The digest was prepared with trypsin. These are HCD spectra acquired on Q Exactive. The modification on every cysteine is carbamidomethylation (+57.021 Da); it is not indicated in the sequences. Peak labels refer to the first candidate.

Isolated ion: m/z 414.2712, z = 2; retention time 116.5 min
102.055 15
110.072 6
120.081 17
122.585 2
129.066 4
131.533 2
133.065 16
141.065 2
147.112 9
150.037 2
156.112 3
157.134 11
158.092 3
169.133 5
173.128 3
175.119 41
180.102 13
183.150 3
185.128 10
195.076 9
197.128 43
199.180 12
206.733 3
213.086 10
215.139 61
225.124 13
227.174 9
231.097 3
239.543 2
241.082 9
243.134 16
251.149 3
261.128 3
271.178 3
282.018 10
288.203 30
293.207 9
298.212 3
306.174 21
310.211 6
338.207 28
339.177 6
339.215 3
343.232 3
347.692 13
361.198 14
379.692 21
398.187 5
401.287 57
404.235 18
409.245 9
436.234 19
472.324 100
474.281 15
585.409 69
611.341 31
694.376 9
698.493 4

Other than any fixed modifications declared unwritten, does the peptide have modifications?
No modification to report.

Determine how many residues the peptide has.
Length: 7 residues.

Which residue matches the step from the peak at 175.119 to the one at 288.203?
The two peaks differ by 113.084; this matches leucine or isoleucine (L/I), residue mass 113.084.

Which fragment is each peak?
y1 = 175.119, y2 = 288.203, y3 = 401.287, y4 = 472.324, y5 = 585.409, y5++ = 293.207, y6 = 698.493, b2 = 243.134, y1-NH3 = 158.092, y2-NH3 = 271.178, b2-H2O = 225.124, b3-H2O = 338.207, b4-H2O = 409.245, a1 = 102.055, a2 = 215.139, int. LA-CO = 157.134, int. LA = 185.128, int. LL-CO = 199.180, int. LL = 227.174, int. LLA = 298.212

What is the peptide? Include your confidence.
ELLALIR, very strong, 99%

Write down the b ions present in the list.
b2.

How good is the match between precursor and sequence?
+0.3 ppm, based on a calculated m/z of 414.2711.

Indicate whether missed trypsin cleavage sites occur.
There are none.

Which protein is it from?
Extracellular matrix protein 1 (ECM1, A0A5K1UPK1), residues 361 to 367 (not unique: other genes encoding it, 2).